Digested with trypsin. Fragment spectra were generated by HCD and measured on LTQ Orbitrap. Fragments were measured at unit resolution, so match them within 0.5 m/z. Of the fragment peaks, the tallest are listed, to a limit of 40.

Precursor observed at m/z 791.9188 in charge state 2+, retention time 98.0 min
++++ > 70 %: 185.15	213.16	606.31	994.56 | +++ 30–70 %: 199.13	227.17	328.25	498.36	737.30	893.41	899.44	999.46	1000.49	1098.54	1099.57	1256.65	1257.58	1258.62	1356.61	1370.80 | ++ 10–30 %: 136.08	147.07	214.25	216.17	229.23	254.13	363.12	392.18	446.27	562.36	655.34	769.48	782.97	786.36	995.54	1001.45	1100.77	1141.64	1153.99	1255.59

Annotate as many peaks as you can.
147.07 y1 +K | 606.31 y5 | 737.30 y6 +M | 893.41 y8 +GV | 994.56 y9 +T | 1141.64 y10 +F | 1255.59 y11 +N | 1356.61 y12 +T | 227.17 b2 +IL | 328.25 b3 +T | 562.36 y10-H2O++ | 199.13 a2 | 782.97 parent-H2O++ | 995.54 y9 13C

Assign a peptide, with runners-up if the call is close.
ILTNFTGVMPSQFK
Confidence in the match: confident
Alternative assignments: none found

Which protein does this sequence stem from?
CCR4-NOT transcription complex subunit 1 (cnot1, A1A5H6), residues 2162 to 2175.

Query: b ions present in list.
b2 and b3.